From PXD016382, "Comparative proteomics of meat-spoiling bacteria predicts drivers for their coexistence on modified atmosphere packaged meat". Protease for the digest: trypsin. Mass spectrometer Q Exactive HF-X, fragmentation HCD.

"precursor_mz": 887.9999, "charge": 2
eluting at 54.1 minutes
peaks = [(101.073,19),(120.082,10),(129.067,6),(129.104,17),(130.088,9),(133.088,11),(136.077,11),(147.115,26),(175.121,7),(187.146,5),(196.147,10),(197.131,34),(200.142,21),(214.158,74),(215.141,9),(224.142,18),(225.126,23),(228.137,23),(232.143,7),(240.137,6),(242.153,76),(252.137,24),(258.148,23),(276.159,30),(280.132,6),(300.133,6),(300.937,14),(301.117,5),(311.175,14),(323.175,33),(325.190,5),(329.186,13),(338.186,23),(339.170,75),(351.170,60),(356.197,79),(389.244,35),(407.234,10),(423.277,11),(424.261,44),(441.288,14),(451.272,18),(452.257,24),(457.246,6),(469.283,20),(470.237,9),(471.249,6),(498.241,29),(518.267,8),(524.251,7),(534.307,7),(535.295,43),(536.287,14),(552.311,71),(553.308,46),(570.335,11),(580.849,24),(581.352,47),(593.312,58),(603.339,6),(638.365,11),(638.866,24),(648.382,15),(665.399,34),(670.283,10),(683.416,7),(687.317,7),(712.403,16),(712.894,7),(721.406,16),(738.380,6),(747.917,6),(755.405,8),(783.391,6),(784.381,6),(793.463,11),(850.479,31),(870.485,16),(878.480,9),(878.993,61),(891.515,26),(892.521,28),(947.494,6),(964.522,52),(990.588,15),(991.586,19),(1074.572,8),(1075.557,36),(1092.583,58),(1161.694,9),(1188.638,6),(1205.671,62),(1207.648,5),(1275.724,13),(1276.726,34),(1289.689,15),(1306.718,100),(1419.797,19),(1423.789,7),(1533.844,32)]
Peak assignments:
y1 147.115
y2 276.159
y3 389.244
y4 552.311
y5 665.399
y7 850.479
y8 964.522
y9 1092.583
y10 1205.671
y10 2+ 603.339
y11 1306.718
y12 1419.797
y13 1533.844
b2 242.153
b3 356.197
b4 469.283
b5 570.335
b6 683.416
y1-H2O 129.104
y1-NH3 130.088
y2-H2O 258.148
y8-NH3 947.494
y9-H2O 1074.572
y9-NH3 1075.557
y10-NH3 1188.638
y11-NH3 1289.689
b2-H2O 224.142
b2-NH3 225.126
b3-H2O 338.186
b3-NH3 339.170
b4-H2O 451.272
b4-NH3 452.257
b5-NH3 553.308
b7-H2O 793.463
a1 101.073
a2 214.158
a4 441.288
precursor-H2O 2+ 878.993
int(IT-CO) 187.146
int(IT-H2O) 197.131
int(LN-CO) 200.142
int(IT) 215.141
int(LN) 228.137
int(QNG) 300.133
int(NIT-H2O) 311.175
int(NIT) 329.186
int(TLQN) 457.246
imm Y 136.077
ID: QLNITLQNGQIYLEK [secure, 99%]
Chemical formula: C79H131N21O25; Calculated mass: 1773.9625 Da; Error: +12.8 ppm; Bonds covered: 12 of 14; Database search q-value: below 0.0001; Order taken from the database: Q1-L2, G9-Q10